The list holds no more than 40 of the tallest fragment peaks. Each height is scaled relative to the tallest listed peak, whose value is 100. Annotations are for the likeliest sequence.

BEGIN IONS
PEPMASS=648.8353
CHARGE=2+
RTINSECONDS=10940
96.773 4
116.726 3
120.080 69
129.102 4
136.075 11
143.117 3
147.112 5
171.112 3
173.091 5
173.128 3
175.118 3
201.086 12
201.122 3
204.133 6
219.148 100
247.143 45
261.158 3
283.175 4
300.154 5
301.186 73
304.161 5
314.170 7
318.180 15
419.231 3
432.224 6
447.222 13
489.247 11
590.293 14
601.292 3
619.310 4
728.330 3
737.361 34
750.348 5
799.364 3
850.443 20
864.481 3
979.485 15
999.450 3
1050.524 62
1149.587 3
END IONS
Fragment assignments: 147.11 -> y1 +K | 204.13 -> y2 +G | 301.19 -> y3 +P | 432.22 -> y4 +M | 489.25 -> y5 +G | 590.29 -> y6 +T | 737.36 -> y7 +F | 850.44 -> y8 +I | 979.49 -> y9 +E | 1050.52 -> y10 +A | 1149.59 -> y11 +V | 247.14 -> b2 +FV | 318.18 -> b3 +A | 447.22 -> b4 +E | 129.10 -> y1-H2O | 283.18 -> y3-H2O | 219.15 -> a2 | 143.12 -> internal VA-CO | 171.11 -> internal VA | 173.09 -> internal AE-CO | 201.09 -> internal AE | 261.16 -> internal IF | 300.15 -> internal VAE | 314.17 -> internal AEI | 120.08 -> immonium F
Rank 1: FVAEIFTGMPGK
Reliability: high, 99%
Chemical formula: C61H93N13O16S
Calculated monoisotopic mass: 1295.6584 Da
Error: -1.8 ppm
Cleavages seen: 11 of 11
Precursor neutral mass: 1295.656 Da
Cleavage: one end was not made by the enzyme
Residues whose order the peaks leave open: none

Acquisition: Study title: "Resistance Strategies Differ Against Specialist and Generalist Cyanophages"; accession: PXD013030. The sample: organism: Synechococcus; treatment: cyanophage infection. Digestion enzyme: trypsin. How were the spectra acquired? On Q Exactive, using HCD.